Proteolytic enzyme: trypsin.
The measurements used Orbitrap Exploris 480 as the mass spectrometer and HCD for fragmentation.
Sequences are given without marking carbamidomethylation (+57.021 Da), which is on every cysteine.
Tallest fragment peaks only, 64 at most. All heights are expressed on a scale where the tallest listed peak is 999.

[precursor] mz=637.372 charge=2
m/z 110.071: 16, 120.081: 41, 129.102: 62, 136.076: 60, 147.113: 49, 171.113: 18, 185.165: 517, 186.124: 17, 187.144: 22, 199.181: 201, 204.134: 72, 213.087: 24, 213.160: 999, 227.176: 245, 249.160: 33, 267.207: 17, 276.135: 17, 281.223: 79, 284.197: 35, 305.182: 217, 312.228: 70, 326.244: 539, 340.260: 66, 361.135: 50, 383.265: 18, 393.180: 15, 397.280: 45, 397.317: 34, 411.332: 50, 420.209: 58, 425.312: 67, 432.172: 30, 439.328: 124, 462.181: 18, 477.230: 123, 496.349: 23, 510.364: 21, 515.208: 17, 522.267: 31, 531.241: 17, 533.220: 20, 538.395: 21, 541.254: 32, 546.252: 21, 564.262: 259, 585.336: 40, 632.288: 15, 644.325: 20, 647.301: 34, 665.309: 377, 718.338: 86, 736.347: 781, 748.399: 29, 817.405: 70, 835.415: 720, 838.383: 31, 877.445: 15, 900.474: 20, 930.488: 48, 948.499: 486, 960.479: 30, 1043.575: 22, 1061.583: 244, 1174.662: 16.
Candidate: VLILVATSGDTGK
How sure: 0.99
Modifications: none
Theoretical neutral mass: 1272.7289 Da
Cleavages seen: 12 of 12
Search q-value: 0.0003
Stretches of unproven order: none
Identified fragments:
m/z 110.071: 16 "?", 120.081: 41 "?", 129.102: 62 "y1-18", 136.076: 60 "?", 147.113: 49 "y1", 171.113: 18 "int(VA)", 185.165: 517 "a2", 186.124: 17 "y2-18", 187.144: 22 "?", 199.181: 201 "int(LI-28)", 204.134: 72 "y2", 213.087: 24 "?", 213.160: 999 "b2", 227.176: 245 "int(LI)", 249.160: 33 "?", 267.207: 17 "?", 276.135: 17 "?", 281.223: 79 "?", 284.197: 35 "int(LVA)", 305.182: 217 "y3", 312.228: 70 "?", 326.244: 539 "b3", 340.260: 66 "int(LIL)", 361.135: 50 "int(TSGD)", 383.265: 18 "?", 393.180: 15 "?", 397.280: 45 "int(ILVA)", 397.317: 34 "?", 411.332: 50 "a4", 420.209: 58 "y4", 425.312: 67 "?", 432.172: 30 "?", 439.328: 124 "b4", 462.181: 18 "?", 477.230: 123 "y5", 496.349: 23 "?", 510.364: 21 "?", 515.208: 17 "?", 522.267: 31 "?", 531.241: 17 "?", 533.220: 20 "?", 538.395: 21 "b5", 541.254: 32 "?", 546.252: 21 "y6-18", 564.262: 259 "y6", 585.336: 40 "?", 632.288: 15 "?", 644.325: 20 "?", 647.301: 34 "y7-18", 665.309: 377 "y7", 718.338: 86 "y8-18", 736.347: 781 "y8", 748.399: 29 "?", 817.405: 70 "y9-18", 835.415: 720 "y9", 838.383: 31 "?", 877.445: 15 "?", 900.474: 20 "?", 930.488: 48 "y10-18", 948.499: 486 "y10", 960.479: 30 "?", 1043.575: 22 "y11-18", 1061.583: 244 "y11", 1174.662: 16 "y12".